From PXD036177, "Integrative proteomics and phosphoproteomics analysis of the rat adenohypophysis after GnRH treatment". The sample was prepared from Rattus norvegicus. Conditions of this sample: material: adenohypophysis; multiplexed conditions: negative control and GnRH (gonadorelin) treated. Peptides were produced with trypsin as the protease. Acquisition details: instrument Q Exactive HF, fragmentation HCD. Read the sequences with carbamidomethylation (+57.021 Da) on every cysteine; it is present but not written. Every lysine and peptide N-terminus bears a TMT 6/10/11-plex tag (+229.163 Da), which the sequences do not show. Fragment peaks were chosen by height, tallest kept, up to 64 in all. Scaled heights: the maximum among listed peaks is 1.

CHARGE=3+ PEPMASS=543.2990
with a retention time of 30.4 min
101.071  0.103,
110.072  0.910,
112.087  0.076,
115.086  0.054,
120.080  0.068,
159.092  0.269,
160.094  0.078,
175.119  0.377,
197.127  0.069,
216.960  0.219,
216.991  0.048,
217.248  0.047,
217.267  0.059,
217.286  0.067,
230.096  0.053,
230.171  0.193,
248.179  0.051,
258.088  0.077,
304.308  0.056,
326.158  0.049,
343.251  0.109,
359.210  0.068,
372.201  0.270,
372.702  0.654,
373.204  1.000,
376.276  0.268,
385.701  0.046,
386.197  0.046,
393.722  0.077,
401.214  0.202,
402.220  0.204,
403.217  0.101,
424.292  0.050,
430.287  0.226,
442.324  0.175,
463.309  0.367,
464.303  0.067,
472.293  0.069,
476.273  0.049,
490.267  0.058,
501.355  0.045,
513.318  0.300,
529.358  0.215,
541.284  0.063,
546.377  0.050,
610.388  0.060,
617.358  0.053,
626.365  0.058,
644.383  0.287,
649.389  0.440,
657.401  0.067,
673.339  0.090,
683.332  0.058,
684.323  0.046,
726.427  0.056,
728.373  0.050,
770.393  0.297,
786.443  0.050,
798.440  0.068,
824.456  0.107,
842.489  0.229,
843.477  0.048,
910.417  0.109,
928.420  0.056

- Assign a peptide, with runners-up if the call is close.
  LSVQSNPCPQLR
Confidence: very strong
Other contenders: none

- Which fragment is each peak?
  101.071 immonium Q; 112.087 immonium R-NH3; 175.119 y1; 230.171 cleaved tag; 343.251 b1; 385.701 y6^2; 430.287 b2; 501.355 a3; 513.318 y4; 529.358 b3; 657.401 b4; 673.339 y5; 726.427 b5-H2O; 770.393 y6

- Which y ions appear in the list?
  y1, y4, y5 and y6.

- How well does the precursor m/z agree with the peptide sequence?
  The computed m/z is 543.2978; the error is therefore +2.3 ppm.

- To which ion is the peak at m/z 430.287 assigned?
  At m/z 430.287: b2, corresponding to the first 2 residues (LS), charge 1+.